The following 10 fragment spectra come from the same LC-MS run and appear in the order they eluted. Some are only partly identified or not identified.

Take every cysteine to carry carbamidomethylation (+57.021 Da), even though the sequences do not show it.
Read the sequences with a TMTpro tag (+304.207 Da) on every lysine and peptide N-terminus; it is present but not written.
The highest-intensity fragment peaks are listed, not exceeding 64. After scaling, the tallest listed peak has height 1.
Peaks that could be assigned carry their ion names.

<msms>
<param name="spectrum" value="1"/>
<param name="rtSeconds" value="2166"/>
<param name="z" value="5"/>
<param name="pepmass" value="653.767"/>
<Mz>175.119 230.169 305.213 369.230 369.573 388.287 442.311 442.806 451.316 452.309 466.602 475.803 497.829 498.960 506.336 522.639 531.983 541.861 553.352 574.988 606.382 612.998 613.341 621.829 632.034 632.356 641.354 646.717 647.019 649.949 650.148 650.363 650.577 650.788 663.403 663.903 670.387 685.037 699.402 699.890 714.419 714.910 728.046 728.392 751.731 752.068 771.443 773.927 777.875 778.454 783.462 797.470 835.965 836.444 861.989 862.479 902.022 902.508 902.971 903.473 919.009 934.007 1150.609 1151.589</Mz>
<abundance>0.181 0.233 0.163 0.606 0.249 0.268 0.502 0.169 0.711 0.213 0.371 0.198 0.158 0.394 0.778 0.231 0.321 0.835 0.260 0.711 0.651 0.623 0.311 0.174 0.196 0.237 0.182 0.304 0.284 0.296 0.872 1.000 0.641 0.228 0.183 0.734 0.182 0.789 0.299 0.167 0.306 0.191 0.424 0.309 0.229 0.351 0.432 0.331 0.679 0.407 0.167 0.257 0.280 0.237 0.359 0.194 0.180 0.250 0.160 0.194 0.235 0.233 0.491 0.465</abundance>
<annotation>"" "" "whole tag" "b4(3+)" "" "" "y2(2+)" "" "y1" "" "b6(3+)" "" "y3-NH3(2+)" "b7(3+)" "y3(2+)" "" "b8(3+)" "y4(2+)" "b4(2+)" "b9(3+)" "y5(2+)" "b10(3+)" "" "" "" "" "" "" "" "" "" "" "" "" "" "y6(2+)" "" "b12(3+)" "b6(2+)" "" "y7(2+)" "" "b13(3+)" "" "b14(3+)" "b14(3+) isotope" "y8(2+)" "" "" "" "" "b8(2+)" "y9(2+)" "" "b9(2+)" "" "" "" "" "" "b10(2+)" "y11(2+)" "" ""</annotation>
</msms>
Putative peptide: RKPDYEPVENTDEAQKK picked at isotope +1 - very strong, 99%
Explained intensity: 52% | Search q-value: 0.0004 | Protein: ADP-ribosylation factor GTPase-activating protein 3 (ARFGAP3, Q9NP61) | Precursor neutral mass: 3263.799 Da (M+1 peak)

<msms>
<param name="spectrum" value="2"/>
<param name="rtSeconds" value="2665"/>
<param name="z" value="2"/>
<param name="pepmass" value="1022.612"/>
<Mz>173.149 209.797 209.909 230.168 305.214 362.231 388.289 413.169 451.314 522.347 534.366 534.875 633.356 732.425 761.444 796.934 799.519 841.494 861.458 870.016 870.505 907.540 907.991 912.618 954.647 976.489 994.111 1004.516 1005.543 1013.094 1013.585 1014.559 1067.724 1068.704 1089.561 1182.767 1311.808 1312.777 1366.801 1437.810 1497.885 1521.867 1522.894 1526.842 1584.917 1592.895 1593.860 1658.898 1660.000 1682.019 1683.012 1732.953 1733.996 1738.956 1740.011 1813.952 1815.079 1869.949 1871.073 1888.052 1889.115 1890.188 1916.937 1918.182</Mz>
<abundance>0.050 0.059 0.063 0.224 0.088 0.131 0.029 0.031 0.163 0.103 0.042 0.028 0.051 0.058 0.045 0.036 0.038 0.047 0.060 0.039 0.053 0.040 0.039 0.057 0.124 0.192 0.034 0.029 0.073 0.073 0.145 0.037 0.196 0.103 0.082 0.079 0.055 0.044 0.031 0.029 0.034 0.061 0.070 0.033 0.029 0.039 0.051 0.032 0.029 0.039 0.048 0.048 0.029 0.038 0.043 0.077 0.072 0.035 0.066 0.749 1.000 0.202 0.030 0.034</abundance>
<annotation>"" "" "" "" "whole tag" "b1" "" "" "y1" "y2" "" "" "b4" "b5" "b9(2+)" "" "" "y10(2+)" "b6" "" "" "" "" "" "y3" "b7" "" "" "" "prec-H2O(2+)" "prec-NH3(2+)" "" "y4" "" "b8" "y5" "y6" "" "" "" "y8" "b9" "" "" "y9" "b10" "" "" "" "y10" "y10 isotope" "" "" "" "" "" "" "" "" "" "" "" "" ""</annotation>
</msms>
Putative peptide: GPSSVEDIKAK picked at isotope +1 - very strong, 99%
Explained intensity: 34% | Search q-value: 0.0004 | Precursor neutral mass: 2043.209 Da (M+1 peak)

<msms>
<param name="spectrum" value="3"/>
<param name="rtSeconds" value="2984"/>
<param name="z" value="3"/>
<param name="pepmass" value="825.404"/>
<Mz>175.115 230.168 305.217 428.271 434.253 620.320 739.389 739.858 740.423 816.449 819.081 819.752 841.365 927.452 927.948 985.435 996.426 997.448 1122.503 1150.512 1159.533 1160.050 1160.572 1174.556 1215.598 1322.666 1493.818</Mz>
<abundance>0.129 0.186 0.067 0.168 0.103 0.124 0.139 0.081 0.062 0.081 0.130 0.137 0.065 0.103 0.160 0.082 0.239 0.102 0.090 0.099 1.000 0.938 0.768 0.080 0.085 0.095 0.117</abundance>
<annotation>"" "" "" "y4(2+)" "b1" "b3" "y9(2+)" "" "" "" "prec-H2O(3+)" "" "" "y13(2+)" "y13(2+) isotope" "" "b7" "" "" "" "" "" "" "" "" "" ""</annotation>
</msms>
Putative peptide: EADSSSDYVNMDFTKR picked at isotope +1 - strong, 85%
Explained intensity: 21% | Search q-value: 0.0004 | Protein: Insulin receptor substrate 4 (IRS4, O14654) | Precursor neutral mass: 2473.190 Da (M+1 peak)

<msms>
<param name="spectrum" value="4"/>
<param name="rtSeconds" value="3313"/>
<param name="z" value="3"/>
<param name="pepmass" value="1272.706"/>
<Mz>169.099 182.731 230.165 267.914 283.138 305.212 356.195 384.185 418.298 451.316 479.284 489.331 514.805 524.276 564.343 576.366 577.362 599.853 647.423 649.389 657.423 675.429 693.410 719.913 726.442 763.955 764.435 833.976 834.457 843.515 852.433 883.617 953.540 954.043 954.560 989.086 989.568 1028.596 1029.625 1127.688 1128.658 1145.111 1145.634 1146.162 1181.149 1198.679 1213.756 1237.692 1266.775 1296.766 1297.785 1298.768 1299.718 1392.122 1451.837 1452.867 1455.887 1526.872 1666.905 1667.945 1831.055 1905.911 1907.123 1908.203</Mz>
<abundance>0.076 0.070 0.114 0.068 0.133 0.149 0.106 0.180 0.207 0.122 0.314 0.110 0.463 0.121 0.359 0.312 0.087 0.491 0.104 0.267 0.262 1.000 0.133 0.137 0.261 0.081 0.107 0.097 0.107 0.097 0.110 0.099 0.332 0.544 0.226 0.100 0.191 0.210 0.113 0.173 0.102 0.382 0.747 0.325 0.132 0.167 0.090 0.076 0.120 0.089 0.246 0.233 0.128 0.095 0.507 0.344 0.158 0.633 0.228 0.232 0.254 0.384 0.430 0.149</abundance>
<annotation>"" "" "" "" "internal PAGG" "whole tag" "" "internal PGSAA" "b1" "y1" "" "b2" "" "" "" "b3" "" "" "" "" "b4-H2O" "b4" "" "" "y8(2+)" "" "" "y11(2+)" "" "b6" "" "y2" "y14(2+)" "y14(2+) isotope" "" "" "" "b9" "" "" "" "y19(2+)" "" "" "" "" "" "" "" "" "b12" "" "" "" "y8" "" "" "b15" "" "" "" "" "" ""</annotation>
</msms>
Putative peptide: LASVPAGGAVAVSAAPGSAAPAAGSAPAAAEEKK picked at isotope +1 - strong, 90%
Explained intensity: 41% | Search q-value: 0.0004 | Precursor neutral mass: 3815.096 Da (M+1 peak)

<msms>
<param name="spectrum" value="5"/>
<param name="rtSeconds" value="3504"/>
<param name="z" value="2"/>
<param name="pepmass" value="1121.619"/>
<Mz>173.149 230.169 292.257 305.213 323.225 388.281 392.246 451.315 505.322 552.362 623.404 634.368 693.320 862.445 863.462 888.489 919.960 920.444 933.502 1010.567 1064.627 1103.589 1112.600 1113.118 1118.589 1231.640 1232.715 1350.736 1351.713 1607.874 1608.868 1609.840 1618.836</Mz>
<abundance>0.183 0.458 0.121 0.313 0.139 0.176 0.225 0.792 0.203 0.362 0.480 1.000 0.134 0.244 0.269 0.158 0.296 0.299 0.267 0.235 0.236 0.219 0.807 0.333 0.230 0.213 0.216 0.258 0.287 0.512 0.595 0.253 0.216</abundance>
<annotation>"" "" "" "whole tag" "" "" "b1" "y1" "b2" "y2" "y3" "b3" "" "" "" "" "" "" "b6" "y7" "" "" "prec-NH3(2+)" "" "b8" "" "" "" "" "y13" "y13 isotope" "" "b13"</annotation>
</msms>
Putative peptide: SLEPMAGQLSNSVATK picked at isotope +1 - very strong, 99%
Explained intensity: 58% | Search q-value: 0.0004 | Protein: Enhancer of mRNA-decapping protein 4 (EDC4, Q6P2E9) | Precursor neutral mass: 2241.223 Da (M+1 peak)

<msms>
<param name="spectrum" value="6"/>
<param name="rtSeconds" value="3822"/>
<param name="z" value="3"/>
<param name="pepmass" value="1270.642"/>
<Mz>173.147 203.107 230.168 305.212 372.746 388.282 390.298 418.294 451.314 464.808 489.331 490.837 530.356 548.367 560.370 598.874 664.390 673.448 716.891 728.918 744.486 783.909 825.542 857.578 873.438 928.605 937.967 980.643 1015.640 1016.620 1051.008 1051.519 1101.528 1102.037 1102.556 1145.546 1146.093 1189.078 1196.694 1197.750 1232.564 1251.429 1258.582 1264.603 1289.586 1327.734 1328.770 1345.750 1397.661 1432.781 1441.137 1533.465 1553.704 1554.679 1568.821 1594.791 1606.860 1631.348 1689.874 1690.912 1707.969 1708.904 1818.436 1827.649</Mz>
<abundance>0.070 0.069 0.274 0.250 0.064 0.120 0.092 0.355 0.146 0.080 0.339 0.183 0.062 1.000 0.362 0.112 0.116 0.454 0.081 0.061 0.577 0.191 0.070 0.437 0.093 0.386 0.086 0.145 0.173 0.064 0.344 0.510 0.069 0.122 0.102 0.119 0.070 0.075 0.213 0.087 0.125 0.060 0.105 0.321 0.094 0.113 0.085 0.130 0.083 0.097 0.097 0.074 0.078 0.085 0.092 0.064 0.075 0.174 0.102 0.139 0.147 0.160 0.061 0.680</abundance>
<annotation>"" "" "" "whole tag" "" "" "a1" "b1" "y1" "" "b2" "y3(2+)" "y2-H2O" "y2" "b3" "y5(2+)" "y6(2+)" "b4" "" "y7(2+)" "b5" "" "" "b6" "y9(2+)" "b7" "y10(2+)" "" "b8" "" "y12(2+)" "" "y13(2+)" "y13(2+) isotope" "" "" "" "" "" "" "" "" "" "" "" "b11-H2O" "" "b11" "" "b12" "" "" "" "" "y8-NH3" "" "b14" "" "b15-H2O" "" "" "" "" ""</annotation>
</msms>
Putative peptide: LAALALASSENSSSTPEECEEMSEKPK picked at isotope +2 - very strong, 99%
Explained intensity: 56% | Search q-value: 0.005 | Protein: Nucleolar protein 56 (NOP56, O00567) | Precursor neutral mass: 3808.904 Da (M+2 peak)

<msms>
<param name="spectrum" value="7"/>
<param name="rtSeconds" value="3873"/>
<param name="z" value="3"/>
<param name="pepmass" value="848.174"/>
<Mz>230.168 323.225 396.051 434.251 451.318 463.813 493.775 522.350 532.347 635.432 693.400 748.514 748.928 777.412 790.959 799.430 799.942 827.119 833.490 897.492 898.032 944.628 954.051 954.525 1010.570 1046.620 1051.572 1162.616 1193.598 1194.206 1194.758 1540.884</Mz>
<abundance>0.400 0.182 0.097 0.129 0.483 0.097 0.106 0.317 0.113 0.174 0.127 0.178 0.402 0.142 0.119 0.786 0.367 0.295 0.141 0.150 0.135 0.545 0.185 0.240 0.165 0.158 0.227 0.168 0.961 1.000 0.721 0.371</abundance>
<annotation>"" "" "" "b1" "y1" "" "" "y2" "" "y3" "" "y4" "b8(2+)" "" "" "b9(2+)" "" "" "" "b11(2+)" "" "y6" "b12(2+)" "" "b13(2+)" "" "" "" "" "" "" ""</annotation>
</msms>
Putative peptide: ESATEEKLTPVLLAK picked at isotope +1 - very strong, 99%
Explained intensity: 36% | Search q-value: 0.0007 | Protein: Dynactin subunit 2 (DCTN2, Q13561) | Precursor neutral mass: 2541.500 Da (M+1 peak)

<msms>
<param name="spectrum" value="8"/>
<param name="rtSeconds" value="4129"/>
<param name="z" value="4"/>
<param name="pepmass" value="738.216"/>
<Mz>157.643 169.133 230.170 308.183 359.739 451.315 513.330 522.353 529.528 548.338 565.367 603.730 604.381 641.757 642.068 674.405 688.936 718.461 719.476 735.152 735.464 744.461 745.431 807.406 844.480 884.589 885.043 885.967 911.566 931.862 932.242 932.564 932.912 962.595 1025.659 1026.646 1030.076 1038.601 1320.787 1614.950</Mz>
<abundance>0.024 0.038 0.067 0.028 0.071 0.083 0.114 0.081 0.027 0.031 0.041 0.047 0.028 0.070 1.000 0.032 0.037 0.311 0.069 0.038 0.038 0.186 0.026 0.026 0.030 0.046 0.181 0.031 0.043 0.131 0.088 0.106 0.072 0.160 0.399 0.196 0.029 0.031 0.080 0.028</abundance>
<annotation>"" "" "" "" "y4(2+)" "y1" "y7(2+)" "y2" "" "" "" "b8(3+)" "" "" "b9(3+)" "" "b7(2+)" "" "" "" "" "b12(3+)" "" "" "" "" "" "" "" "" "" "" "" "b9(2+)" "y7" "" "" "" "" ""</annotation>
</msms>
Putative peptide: IANILKDKDPPIPVAK picked at isotope +1 - strong, 90%
Explained intensity: 52% | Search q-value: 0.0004 | Protein: Protein disulfide-isomerase A4 (PDIA4, P13667) | Precursor neutral mass: 2948.835 Da (M+1 peak)

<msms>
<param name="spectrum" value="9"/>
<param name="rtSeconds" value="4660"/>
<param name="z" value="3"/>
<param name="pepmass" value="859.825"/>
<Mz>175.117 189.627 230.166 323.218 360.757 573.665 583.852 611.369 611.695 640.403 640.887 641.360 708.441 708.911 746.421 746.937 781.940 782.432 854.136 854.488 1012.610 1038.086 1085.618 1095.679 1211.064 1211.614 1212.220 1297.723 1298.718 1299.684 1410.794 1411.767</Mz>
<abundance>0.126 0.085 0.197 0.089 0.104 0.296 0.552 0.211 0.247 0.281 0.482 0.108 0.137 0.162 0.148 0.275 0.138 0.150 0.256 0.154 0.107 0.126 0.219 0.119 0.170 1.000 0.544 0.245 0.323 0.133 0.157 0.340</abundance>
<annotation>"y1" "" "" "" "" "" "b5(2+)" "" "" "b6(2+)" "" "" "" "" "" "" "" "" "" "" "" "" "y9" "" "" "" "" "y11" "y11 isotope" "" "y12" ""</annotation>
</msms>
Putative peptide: NSLKDLPDVQELITQVR picked at isotope +1 - moderate, 65%
Precursor neutral mass: 2576.453 Da (M+1 peak)

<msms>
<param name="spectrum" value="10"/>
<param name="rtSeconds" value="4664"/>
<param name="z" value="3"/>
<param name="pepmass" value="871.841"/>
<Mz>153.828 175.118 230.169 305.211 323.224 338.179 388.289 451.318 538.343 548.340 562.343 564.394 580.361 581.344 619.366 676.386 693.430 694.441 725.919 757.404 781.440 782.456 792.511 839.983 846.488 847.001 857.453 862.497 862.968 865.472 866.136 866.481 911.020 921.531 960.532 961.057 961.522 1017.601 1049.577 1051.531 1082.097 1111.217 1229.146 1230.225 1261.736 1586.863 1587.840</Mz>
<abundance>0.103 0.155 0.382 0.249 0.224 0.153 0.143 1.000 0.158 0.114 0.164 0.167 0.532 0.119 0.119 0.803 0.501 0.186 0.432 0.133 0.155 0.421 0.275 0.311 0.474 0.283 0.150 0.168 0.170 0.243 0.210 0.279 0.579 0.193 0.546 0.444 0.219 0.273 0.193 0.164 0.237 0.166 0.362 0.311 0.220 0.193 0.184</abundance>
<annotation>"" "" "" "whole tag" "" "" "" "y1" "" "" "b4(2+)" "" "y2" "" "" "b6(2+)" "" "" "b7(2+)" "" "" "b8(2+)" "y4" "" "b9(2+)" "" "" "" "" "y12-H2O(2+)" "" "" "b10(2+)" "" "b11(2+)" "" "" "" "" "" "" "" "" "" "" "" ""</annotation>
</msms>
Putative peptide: KQEEIDVIQEVLEK picked at isotope +1 - very strong, 99%
Explained intensity: 43% | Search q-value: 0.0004 | Protein: Midasin (MDN1, Q9NU22) | Precursor neutral mass: 2612.501 Da (M+1 peak)

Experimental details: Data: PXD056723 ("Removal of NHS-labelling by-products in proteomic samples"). Species listed for the study: Homo sapiens and Bos taurus. Tryptic digests labelled with TMTpro, quenched/treated with Tris, hydroxylamine or methylamine (or methanol, ammonium hydroxide for protein mix, 3 h); channels pooled and phosphopeptides enriched with magnetic Zr IMAC beads; LC-MS/MS on Orbitrap Ascend. Sample conditions: strain: Expi293; material: cell line tryptic peptides; treatment: Tris quench. Proteins were proteolysed with trypsin. Note that the data were acquired on Orbitrap Ascend with HCD fragmentation.